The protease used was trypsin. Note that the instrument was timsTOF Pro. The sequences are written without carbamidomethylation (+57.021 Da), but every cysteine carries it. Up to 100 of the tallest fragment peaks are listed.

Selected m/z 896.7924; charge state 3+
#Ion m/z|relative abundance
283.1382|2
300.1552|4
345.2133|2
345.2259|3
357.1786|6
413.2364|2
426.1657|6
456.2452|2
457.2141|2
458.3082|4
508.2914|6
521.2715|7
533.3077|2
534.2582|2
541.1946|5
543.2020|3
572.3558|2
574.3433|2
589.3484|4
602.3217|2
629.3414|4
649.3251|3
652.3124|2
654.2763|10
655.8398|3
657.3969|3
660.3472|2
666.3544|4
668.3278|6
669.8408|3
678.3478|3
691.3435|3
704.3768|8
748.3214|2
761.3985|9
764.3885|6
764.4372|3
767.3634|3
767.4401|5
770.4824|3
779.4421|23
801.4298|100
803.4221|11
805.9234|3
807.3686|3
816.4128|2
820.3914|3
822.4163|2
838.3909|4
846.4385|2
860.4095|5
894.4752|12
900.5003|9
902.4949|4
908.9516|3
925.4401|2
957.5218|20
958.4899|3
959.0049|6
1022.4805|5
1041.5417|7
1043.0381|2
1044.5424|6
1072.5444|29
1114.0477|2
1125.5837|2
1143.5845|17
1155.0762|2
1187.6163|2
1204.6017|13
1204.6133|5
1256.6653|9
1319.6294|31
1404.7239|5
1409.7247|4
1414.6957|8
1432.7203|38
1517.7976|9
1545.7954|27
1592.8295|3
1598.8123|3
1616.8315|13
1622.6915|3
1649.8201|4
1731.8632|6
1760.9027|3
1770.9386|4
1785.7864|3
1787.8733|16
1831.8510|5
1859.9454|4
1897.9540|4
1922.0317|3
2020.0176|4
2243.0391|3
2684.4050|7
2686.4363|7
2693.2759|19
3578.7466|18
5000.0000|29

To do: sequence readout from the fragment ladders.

The precursor has m/z 896.7924 and charge 3+, which gives a neutral mass of 2687.355 Da.

With water plus a proton (19.018) as the starting point, the y ladder from the C-terminus reads:
y 345.2259: +326.2081 = a gap of unknown composition
y 458.3082: +113.0823 = L/I
y 589.3484: +131.0402 = M
y 704.3768: +115.0284 = D
y 801.4298: +97.0530 = P
y 900.5003: +99.0705 = V
y 957.5218: +57.0215 = G
y 1072.5444: +115.0226 = D
y 1143.5845: +71.0401 = A
y 1256.6653: +113.0808 = L/I
Delta mass, final y ion to intact peptide (MH+): 1431.70 = a gap of unknown composition

The b series is read from the N-terminus and starts from a proton (1.007):
b 508.2914: +507.2841 = a gap of unknown composition
b 666.3544: +158.0630 = a gap (could be A + S, or G + T, in either order)
b 779.4421: +113.0877 = L/I
b 894.4752: +115.0331 = D
b 1041.5417: +147.0665 = F
b 1204.6017: +163.0600 = Y
b 1319.6294: +115.0277 = D
b 1432.7203: +113.0909 = L/I
b 1545.7954: +113.0751 = L/I
b 1616.8315: +71.0361 = A
b 1731.8632: +115.0317 = D

So far the sequence reads [507.2841][158.0630]LDFYDLLADGVPDML[326.2081], with masses in place of the unread parts. Each L may be isoleucine.

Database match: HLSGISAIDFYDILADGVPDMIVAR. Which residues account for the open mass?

Gap 507.2841 -> HLSGI (507.281)
Gap 158.0630 -> SA (158.069)
Gap 326.2081 -> VAR (326.207)
The peptide's calculated mass is 2687.363 Da.

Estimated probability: 0.99
Fragment matches: 300.1552 (internal-AID), 345.2259 (y3+), 357.1786 (internal-LADG), 426.1657 (internal-DFY), 457.2141 (internal-PDMI), 458.3082 (y4+), 508.2914 (b5+), 521.2715 (b10++), 541.1946 (internal-DFYD), 589.3484 (y5+), 666.3544 (b7+), 704.3768 (y6+), 764.3885 (b14-H2O++), 779.4421 (b8+), 801.4298 (y7+), 894.4752 (b9+), 900.5003 (y8+), 957.5218 (y9+), 1041.5417 (b10+), 1072.5444 (y10+), 1125.5837 (y11-H2O+), 1143.5845 (y11+), 1204.6017 (b11+), 1256.6653 (y12+), 1319.6294 (b12+), 1404.7239 (a13+), 1414.6957 (b13-H2O+), 1432.7203 (b13+), 1517.7976 (a14+), 1545.7954 (b14+), 1598.8123 (b15-H2O+), 1616.8315 (b15+), 1731.8632 (b16+)